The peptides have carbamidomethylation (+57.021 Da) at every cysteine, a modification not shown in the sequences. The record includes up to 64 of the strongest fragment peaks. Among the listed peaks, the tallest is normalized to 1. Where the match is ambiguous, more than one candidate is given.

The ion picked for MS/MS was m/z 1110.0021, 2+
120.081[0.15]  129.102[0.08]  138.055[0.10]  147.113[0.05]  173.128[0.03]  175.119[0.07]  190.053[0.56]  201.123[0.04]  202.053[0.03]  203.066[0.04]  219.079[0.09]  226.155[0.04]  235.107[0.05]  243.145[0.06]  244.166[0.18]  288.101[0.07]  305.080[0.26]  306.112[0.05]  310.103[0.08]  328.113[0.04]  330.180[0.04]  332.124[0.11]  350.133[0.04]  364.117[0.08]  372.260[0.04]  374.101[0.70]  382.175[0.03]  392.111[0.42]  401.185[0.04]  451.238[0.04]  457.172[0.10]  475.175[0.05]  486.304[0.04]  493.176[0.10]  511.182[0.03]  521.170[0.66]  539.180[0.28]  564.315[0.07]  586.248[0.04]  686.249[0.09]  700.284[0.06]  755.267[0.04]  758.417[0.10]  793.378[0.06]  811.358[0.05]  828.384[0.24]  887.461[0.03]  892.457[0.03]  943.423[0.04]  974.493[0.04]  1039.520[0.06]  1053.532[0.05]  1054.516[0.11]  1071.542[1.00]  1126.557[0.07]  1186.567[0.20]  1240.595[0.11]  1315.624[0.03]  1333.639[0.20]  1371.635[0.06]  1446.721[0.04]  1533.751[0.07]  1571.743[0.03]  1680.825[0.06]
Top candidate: [Acetyl]-M[Oxidation]DSFFSLFDPSEGSQNKPK - high, 99%
Molecular formula: C98H143N23O34S; Explained intensity: 78%; Bonds covered: 16 of 18
Peak assignments: {"120.081": "Imm-F", "129.102": "y1-18", "147.113": "y1", "173.128": "int. SL-28", "190.053": "b1", "201.123": "int. SL", "203.066": "int. DS", "226.155": "y2-18", "235.107": "int. SF", "243.145": "int. NK", "244.166": "y2", "305.080": "b2", "328.113": "b3-64", "332.124": "int. DSF-18", "350.133": "int. DSF", "364.117": "a3", "372.260": "y3", "374.101": "b3-18", "382.175": "int. SFF", "392.111": "b3", "486.304": "y4", "511.182": "a4", "521.170": "b4-18", "539.180": "b4", "586.248": "int. PSEGSQ", "686.249": "b5", "755.267": "b6-18", "758.417": "y7", "887.461": "y8", "974.493": "y9", "1053.532": "y10-18", "1054.516": "y10-17", "1071.542": "y10", "1186.567": "y11", "1315.624": "y12-18", "1333.639": "y12", "1446.721": "y13", "1533.751": "y14", "1680.825": "y15"}

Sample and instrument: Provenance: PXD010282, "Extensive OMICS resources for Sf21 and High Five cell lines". Species listed for the study: Spodoptera frugiperda and Trichoplusia ni. Cell pellets lysed by sonication in RapiGest, reduced/alkylated, TCA precipitated, LysC/trypsin digested, HLB desalted, offline high-pH RP fractionation into 10 pooled fractions; nanoLC-MS/MS DDA HCD on Orbitrap Fusion Lumos. Conditions of this sample: strain: Sf21; material: cells; extract: tryptic peptides, high pH reversed-phase prefractionated; method: MaxQuant Andromeda peak list, HCD FTMS. The enzyme used for digestion was trypsin. Fragment peaks have been charge-reduced to 1+ wherever their charge could be determined.